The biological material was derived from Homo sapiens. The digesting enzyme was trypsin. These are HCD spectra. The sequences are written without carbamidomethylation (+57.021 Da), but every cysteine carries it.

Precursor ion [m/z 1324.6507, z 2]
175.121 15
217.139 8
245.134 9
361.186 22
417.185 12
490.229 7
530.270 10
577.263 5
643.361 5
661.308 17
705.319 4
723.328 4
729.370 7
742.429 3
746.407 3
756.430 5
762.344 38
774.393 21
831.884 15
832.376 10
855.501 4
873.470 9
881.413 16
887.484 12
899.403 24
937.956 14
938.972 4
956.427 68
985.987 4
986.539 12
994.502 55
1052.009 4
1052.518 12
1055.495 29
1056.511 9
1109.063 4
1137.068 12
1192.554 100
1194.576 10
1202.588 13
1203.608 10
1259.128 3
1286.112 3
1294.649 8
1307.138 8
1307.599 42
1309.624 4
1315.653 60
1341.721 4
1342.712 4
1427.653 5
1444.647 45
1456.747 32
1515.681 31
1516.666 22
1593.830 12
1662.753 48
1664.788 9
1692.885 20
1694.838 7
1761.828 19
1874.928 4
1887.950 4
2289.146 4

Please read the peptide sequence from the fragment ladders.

The precursor's neutral mass is 2647.287 Da, given m/z 1324.6507 and charge 2+.

Start at 19.018 (water plus a proton) and follow the y series from the C-terminus:
y1 175.121: +156.103 = R
y 361.186: +186.065 = a gap that fits W, or A + D, or E + G (order open)
y 490.229: +129.043 = E
y 577.263: +87.034 = S
y 705.319: +128.056 = Q
y 762.344: +57.025 = G
y 899.403: +137.059 = H
y 956.427: +57.024 = G
y 1055.495: +99.068 = V
y 1192.554: +137.059 = H
y 1444.647: +252.093 = a gap that fits D + H (order open)
y 1515.681: +71.034 = A
y 1662.753: +147.072 = F
y 1761.828: +99.075 = V
Interval from the last y ion to the full peptide (MH+): 886.47 = unidentified residues

b series from the N-terminal end, starting value H+ (1.007):
b2 245.134: +244.127 = a gap that fits F + P, or L/I + M (order open)
b 661.308: +416.174 = unidentified residues
b 774.393: +113.085 = L/I
b 887.484: +113.091 = L/I
b 1341.721: +454.237 = unidentified residues
b 1456.747: +115.026 = D
b 1692.885: +236.138 = a gap that fits H + V (order open)

b 1341.721 plus y 1444.647 differs from the neutral mass plus two protons by 137.07 = H

Putting the steps together: [gap 244.127][gap 416.174]LLVFAHDHVGHGQSE[gap 186.065]R. This is not a full sequence. Any L could be I.

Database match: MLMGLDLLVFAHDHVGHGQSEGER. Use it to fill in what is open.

ML weighs 244.125, for the gap of 244.127.
MGLD weighs 416.173, for the gap of 416.174.
GE weighs 186.064, for the gap of 186.065.
Its calculated mass is 2647.264 Da, and the precursor gives 2647.287.

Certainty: 99%
Assignments:
- y1, 175.121
- a2, 217.139
- b2, 245.134
- y3, 361.186
- internal-MGLD, 417.185
- y4, 490.229
- y5, 577.263
- b6, 661.308
- y6, 705.319
- y7, 762.344
- b7, 774.393
- y15²⁺, 831.884
- y16²⁺, 881.413
- b8, 887.484
- y8, 899.403
- y17²⁺, 937.956
- y9, 956.427
- y18-NH3²⁺, 985.987
- y18²⁺, 994.502
- y19²⁺, 1052.009
- y10, 1055.495
- y21²⁺, 1137.068
- y11, 1192.554
- y22²⁺, 1202.588
- y23²⁺, 1259.128
- precursor-H2O²⁺, 1315.653
- b12, 1341.721
- y13, 1444.647
- b13, 1456.747
- y14, 1515.681
- y15, 1662.753
- b15, 1692.885
- y16, 1761.828